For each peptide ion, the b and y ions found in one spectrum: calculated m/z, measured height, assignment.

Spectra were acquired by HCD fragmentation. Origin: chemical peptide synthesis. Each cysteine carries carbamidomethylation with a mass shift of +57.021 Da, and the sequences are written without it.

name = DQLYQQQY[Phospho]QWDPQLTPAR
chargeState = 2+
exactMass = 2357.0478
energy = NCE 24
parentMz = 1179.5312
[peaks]
175.1190|7 "y1";
244.0928|11 "b2";
343.2088|77 "y3";
357.1768|23 "b3";
444.2565|48 "y4";
520.2402|11 "b4";
557.3406|9 "y5";
648.2988|9 "b5";
776.3574|10 "b6";
782.4519|100 "y7";
897.4789|36 "y8";
904.4159|9 "b7";
919.9147|10 "y14^2";
1001.4464|14 "y15^2";
1057.9884|7 "y16^2";
1083.5582|19 "y9";
1147.4456|14 "b8";
1211.6167|16 "y10";
1275.5042|8 "b9";
1454.6464|12 "y11";
1461.5835|10 "b10";
1576.6105|18 "b11";
1582.7050|4 "y12"
END

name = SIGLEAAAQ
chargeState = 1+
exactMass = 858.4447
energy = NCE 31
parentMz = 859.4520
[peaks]
147.0764|71 "y1";
201.1234|23 "b2";
218.1135|68 "y2";
258.1448|100 "b3";
289.1506|29 "y3";
360.1878|35 "y4";
489.2303|23 "y5";
500.2715|32 "b5";
571.3086|32 "b6";
642.3457|46 "b7";
713.3828|22 "b8"
END

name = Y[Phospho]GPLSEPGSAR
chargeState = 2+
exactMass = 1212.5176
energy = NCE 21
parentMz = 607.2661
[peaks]
175.1190|3 "y1";
246.1561|4 "y2";
301.0584|2 "b2";
333.1881|2 "y3";
390.2096|2 "y4";
398.1112|15 "b3";
457.2405|78 "y9^2";
485.7513|11 "y10^2";
487.2623|99 "y5";
511.1952|30 "b4";
616.3049|49 "y6";
703.3369|100 "y7";
727.2698|42 "b6";
816.4210|7 "y8";
824.3226|1 "b7";
881.3441|1 "b8";
913.4738|3 "y9";
968.3761|2 "b9";
1039.4132|2 "b10"
END

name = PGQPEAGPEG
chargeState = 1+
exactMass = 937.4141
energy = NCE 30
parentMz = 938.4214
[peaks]
283.1401|49 "b3";
302.1347|19 "y3";
359.1561|10 "y4";
380.1928|7 "b4";
430.1932|16 "y5";
509.2354|23 "b5";
559.2358|3 "y6";
580.2725|31 "b6";
637.2940|25 "b7";
656.2886|100 "y7";
863.3893|6 "b9"
END

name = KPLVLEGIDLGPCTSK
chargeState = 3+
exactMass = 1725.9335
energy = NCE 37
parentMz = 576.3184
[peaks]
147.1128|8 "y1";
226.1550|6 "b2";
234.1448|8 "y2";
296.6416|17 "y5^2";
325.1523|12 "y6^2";
335.1925|19 "y3";
339.2391|10 "b3";
340.7207|1 "b6^2";
369.2314|2 "b7^2";
438.3075|26 "b4";
495.2232|18 "y4";
551.3915|19 "b5";
592.2759|53 "y5";
649.2974|100 "y6";
680.4341|16 "b6";
737.4556|62 "b7";
762.3815|26 "y7";
850.5397|13 "b8";
877.4084|36 "y8";
965.5666|46 "b9";
1047.5139|1 "y10";
1078.6506|1 "b10";
1135.6721|1 "b11"
END

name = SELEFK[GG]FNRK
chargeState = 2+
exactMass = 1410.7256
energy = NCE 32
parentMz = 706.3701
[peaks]
147.1128|17 "y1";
217.0819|100 "b2";
330.1660|30 "b3";
417.2568|20 "y3";
459.2086|16 "b4";
477.2694|25 "y6^2";
541.7907|23 "y7^2";
564.3253|48 "y4";
598.3328|59 "y8^2";
806.4631|48 "y5";
953.5316|90 "y6";
1082.5741|84 "y7";
1195.6582|38 "y8"
END

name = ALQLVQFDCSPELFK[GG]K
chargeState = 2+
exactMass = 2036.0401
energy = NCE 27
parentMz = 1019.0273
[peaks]
147.1128|6 "y1";
185.1284|12 "b2";
313.1870|100 "b3";
389.2507|29 "y2";
426.2711|89 "b4";
525.3395|51 "b5";
536.3191|28 "y3";
649.4032|17 "y4";
653.3981|13 "b6";
756.8612|6 "y11^2";
800.4665|16 "b7";
806.3954|7 "y12^2";
862.9374|12 "y13^2";
875.4985|44 "y6";
915.4935|7 "b8";
926.9667|11 "y14^2";
945.9745|2 "b15^2";
962.5306|26 "y7";
983.5088|5 "y15^2";
1122.5612|32 "y8";
1162.5562|6 "b10";
1237.5881|59 "y9";
1384.6566|82 "y10";
1501.7356|5 "b13";
1512.7151|78 "y11";
1611.7836|36 "y12";
1724.8677|10 "y13"
END

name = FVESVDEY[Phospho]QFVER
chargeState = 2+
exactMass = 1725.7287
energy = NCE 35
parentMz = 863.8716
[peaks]
175.1190|63 "y1";
247.1441|93 "b2";
304.1616|30 "y2";
376.1867|15 "b3";
403.2299|12 "y3";
550.2984|16 "y4";
678.3569|9 "y5";
921.3866|37 "y6";
1050.4292|29 "y7";
1165.4562|100 "y8";
1264.5245|16 "y9";
1351.5566|45 "y10";
1480.5991|17 "y11"
END

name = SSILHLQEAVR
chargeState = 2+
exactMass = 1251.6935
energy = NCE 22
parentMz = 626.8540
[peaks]
288.1554|50 "b3";
426.7379|100 "y7^2";
483.2800|100 "y8^2";
538.2984|50 "b5";
602.3256|100 "y5";
715.4097|100 "y6";
852.4686|100 "y7"
END

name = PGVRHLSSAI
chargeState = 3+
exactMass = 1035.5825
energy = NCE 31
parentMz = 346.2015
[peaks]
132.1019|95 "y1";
155.0815|17 "b2";
203.1390|7 "y2";
274.1586|56 "b5^2";
330.7007|54 "b6^2";
374.2166|66 "b7^2";
410.2510|33 "b4";
417.7327|31 "b8^2";
453.2512|7 "b9^2";
547.3099|100 "b5";
660.3940|14 "b6";
747.4260|6 "b7";
834.4581|7 "b8"
END